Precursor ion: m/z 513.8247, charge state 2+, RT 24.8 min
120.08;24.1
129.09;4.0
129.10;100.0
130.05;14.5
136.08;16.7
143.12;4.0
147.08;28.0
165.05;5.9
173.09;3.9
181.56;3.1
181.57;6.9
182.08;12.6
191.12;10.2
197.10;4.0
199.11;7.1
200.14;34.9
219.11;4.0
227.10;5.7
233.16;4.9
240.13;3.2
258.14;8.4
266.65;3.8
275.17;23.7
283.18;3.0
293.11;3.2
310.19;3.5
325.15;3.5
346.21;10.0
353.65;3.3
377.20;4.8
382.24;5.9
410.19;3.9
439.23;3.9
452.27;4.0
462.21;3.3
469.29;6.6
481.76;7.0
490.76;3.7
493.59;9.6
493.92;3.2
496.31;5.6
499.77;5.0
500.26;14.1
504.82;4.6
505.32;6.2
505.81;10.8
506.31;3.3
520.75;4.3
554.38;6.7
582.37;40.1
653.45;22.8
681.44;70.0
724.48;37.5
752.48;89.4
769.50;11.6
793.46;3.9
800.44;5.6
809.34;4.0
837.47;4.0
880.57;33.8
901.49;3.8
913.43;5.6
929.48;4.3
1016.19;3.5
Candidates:
1. GRLAAIVAKQ | 99%
Formula: C45H83N15O12; Calculated mass: 1025.6346 Da; Explained intensity: 55%; Cleavages seen: 5 of 9; Species: Homo sapiens; Measured neutral mass: 1025.635 Da; Termini: one end was not made by the enzyme; Order not fixed by the main ion series: G1-A5
Assignments:
* 130.05 = y1-17
* 147.08 = y1
* 197.10 = b2-17
* 200.14 = internal AK
* 258.14 = y2-17
* 275.17 = y2
* 283.18 = b6-17^2+
* 310.19 = b3-17
* 346.21 = y3
* 452.27 = b5-17
* 469.29 = b5
* 504.82 = p-18^2+
* 505.32 = p-17^2+
* 582.37 = b6
* 653.45 = a7
* 681.44 = b7
* 724.48 = a8
* 752.48 = b8
* 880.57 = b9

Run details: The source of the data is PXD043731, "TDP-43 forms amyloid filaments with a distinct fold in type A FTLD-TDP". Taxon: Homo sapiens. enzyme=chymotrypsin. Instrument: Orbitrap Eclipse; fragmentation: HCD.